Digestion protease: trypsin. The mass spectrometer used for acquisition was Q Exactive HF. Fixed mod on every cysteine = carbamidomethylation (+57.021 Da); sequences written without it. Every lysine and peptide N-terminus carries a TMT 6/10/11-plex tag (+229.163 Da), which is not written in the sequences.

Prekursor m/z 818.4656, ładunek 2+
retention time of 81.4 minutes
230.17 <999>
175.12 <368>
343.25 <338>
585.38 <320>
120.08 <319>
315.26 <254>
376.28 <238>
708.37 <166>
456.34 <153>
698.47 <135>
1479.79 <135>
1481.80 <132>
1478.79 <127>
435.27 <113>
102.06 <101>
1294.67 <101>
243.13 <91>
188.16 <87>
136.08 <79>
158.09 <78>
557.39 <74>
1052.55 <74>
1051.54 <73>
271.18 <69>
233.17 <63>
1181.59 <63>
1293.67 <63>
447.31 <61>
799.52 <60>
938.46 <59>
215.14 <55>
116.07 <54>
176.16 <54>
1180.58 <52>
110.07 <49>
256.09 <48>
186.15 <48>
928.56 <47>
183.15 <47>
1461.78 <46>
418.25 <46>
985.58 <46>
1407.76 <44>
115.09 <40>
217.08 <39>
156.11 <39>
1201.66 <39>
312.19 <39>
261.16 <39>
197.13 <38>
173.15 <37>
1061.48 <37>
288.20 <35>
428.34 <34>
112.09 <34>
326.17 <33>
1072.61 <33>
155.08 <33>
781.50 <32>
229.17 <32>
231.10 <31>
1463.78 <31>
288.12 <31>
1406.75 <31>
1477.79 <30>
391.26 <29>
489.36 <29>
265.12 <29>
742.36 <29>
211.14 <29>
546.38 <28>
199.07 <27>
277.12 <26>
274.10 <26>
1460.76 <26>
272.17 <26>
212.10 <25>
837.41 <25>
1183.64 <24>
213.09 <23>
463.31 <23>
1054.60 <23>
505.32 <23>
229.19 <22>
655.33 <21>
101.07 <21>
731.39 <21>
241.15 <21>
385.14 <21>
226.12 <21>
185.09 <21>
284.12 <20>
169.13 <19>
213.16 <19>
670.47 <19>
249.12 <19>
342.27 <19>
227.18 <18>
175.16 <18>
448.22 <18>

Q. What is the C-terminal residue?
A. Arginine, written R.

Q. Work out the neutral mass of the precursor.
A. In daltons, 1634.917, from (m/z − 1.00728) × 2.

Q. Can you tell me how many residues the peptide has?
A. Length: 12 residues.

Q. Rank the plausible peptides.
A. LLEITEGSEFLR (very high)

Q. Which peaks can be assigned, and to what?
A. 102.06 is imm(E), 112.09 is imm(R-NH3), 120.08 is imm(F), 158.09 is y1-NH3, 175.12 is y1, 197.13 is IT-H2O internal, 199.07 is SE-H2O internal, 213.09 is TE-H2O internal, 215.14 is IT internal, 217.08 is SE internal, 230.17 is cleaved tag, 231.10 is TE internal, 233.17 is FL-CO internal, 243.13 is LE internal, 249.12 is EF-CO internal, 256.09 is EGS-H2O internal, 261.16 is FL internal, 271.18 is y2-NH3, 274.10 is EGS internal, 277.12 is EF internal, 288.12 is TEG internal, 288.20 is y2, 315.26 is a1, 343.25 is b1, 418.25 is y3-NH3, 428.34 is a2, 435.27 is y3, 456.34 is b2, 557.39 is a3, 585.38 is b3, 670.47 is a4, 698.47 is b4, 708.37 is y6, 781.50 is b5-H2O, 799.52 is b5, 837.41 is y7, 928.56 is b6, 938.46 is y8, 985.58 is b7, 1051.54 is y9, 1052.55 is y9 M+1, 1054.60 is b8-H2O, 1072.61 is b8, 1180.58 is y10, 1181.59 is y10 M+1, 1183.64 is b9-H2O, 1201.66 is b9, 1293.67 is y11

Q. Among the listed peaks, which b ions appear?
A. b1, b2, b3, b4, b5, b6, b7, b8 and b9.

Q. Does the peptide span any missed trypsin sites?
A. No site was missed.